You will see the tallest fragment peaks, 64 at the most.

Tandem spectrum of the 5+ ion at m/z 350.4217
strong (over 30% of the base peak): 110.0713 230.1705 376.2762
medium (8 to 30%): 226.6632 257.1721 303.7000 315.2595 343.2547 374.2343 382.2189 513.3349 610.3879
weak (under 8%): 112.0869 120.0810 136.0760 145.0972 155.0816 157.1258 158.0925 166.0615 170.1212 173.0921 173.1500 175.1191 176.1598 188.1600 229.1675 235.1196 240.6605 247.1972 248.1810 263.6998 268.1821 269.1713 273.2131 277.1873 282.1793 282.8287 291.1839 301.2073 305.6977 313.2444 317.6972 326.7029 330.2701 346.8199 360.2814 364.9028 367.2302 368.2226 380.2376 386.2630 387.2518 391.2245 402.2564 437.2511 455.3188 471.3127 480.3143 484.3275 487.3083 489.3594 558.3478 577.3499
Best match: [+229.1629]-IHTAEK[+229.1629]PHK[+229.1629]
Estimated confidence: 99%
Other candidates: none found
Molecular formula: C71[13C]12H137N18[15N]3O19; Monoisotopic mass: 1747.0713 Da; Error: +0.5 ppm; Matched intensity: 72%; Bonds covered: 8 of 8; Source protein: Zinc finger protein 664 (ZNF664, Q8N3J9); Residues: 24-32; Species: Homo sapiens; Neutral mass: 1747.072 Da
Labelled peaks: 110.07 imm H, 145.10 internal TA-CO, 155.08 internal TA-H2O, 173.09 internal TA, 230.17 whole tag, 235.12 internal PH, 240.66 b2++, 257.17 y2++, 282.18 b3-H2O++, 291.18 b3++, 305.70 y3++, 315.26 a1, 317.70 b4-H2O++, 326.70 b4++, 343.25 b1, 346.82 p-H2O^5, 376.28 y1, 380.24 b6+++, 382.22 b5-H2O++, 391.22 b5++, 455.32 internal K[+229.1629]P, 480.31 b2, 484.33 y4++, 487.31 internal EK[+229.1629], 513.33 y2, 558.35 internal AEK[+229.1629], 610.39 y3

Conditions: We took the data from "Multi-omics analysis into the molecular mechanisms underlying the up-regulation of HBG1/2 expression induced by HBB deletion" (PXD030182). The specimen is from Homo sapiens. The digesting enzyme was trypsin. Which instrument and fragmentation? LTQ Orbitrap and HCD.